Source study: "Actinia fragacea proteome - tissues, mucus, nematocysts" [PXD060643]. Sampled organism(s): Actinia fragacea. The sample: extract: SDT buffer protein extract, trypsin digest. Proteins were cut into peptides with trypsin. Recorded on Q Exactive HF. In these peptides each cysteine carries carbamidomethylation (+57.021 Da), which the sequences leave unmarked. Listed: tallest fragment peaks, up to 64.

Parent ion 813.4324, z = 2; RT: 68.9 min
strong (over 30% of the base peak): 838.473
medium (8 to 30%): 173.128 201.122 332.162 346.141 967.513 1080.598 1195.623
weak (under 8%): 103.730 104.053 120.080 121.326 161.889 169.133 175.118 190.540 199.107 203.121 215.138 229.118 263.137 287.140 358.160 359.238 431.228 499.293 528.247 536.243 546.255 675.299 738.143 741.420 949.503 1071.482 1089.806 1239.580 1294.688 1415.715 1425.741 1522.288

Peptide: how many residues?
The peptide has 15 residues.

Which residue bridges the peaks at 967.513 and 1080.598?
Between the peaks lies a gap of 113.085, matching leucine or isoleucine (L/I), for which the residue mass is 113.084.

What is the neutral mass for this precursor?
The calculation (m/z − 1.00728) × 2 returns 1624.850 Da.

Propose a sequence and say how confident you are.
SIMVDLEPGPLDAIR
Confidence: 99%

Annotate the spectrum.
838.473 y8, 201.122 b2, 1195.623 y11, 967.513 y9, 1080.598 y10, 173.128 a2, 332.162 b3, 346.141 int(MVD), 359.238 y3, 1294.688 y12, 104.053 imm(M), 175.118 y1, 528.247 b5-H2O, 546.255 b5, 741.420 y7, 431.228 b4, 358.160 int(DLE), 1425.741 y13, 229.118 int(DL), 949.503 y9-H2O

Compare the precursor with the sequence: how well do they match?
From the calculated m/z, 813.4320, an error of +0.5 ppm follows.

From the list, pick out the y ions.
y1, y3, y7, y8, y9, y10, y11, y12 and y13.

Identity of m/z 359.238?
Ion: y3. m/z: 359.238. Corresponds to the last 3 residues (AIR), charge 1+.